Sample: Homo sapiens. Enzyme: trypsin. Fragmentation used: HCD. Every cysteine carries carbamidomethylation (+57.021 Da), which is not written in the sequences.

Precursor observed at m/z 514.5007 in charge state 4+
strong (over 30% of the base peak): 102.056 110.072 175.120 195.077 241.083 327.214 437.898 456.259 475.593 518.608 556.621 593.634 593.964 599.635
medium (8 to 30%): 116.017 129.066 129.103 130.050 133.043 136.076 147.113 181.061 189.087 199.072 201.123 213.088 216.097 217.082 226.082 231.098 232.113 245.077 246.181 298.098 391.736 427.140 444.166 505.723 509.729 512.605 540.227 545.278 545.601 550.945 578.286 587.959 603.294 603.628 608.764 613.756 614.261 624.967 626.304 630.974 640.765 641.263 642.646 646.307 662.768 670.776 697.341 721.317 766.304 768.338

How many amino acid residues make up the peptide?
Peptide length = 16 residues.

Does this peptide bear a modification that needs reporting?
No reportable modification.

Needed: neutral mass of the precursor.
With 1.00728 as the proton mass, (m/z − 1.00728) × 4 = 2053.974 Da.

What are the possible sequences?
EEENEIREDEEPPRKR
Confidence in the match: 99%

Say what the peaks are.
{"a(1)": 102.056, "y(1)": 175.120, "a(2)": 231.098, "b(2)-H2O": 241.083, "y(5) 2+": 327.214, "y(6) 2+": 391.736, "y(10) 3+": 437.898, "y(7) 2+": 456.259, "y(11) 3+": 475.593, "y(12) 3+": 518.608, "y(13) 3+": 556.621, "y(14) 3+": 599.635, "y(15) 3+": 642.646}